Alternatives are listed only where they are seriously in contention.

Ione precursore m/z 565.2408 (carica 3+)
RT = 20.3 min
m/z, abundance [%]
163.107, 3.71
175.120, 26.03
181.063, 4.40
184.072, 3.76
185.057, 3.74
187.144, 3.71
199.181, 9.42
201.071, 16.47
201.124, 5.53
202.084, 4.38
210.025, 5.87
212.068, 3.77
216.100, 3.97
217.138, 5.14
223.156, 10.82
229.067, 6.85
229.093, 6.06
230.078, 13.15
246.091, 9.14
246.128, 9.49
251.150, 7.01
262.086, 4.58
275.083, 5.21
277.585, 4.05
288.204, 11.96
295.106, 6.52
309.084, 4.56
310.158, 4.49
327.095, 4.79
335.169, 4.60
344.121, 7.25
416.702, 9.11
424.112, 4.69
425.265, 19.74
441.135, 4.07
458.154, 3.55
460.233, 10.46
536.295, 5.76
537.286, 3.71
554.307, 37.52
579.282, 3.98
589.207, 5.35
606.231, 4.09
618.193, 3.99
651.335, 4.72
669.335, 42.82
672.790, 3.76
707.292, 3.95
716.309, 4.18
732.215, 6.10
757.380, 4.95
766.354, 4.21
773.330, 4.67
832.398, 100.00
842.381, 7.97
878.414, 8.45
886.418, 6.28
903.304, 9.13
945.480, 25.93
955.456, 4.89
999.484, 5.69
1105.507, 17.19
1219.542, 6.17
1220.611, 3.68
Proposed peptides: {"MNDNNC[Carbamidomethyl]IYDEHIR": "almost certain, 99%"}
PTMs: carbamidomethylation on C6
Molecular formula: C68H104N22O25S2
Theoretical neutral mass: 1692.6984 Da
Order not shown by the fragments: M1-N2, D3-N4
Annotated peaks:
y1: 175.120
internal ND-CO: 202.084
internal HI-CO: 223.156
b2-NH3: 229.067
internal NN: 229.093
internal ND: 230.078
b2: 246.091
internal HI: 251.150
internal NC[Carbamidomethyl]: 275.083
y2: 288.204
y5++: 335.169
internal NDN: 344.121
y6++: 416.702
y3: 425.265
y4-H2O: 536.295
y4-NH3: 537.286
y4: 554.307
b5: 589.207
y5: 669.335
y11-NH3++: 716.309
b6-NH3: 732.215
y12-NH3++: 773.330
y6: 832.398
y7: 945.480
y8: 1105.507
y9: 1219.542

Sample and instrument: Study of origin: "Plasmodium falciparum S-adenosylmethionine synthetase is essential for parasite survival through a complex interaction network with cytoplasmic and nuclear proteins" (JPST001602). The sample: organism: Plasmodium falciparum; strain: NF54; extract: streptavidin pull-down of biotinylated proteins; method: nanoLC-MS/MS Orbitrap Exploris 480 DDA positive mode. Enzymatic digestion was performed using trypsin. Ion dissociation was performed by HCD.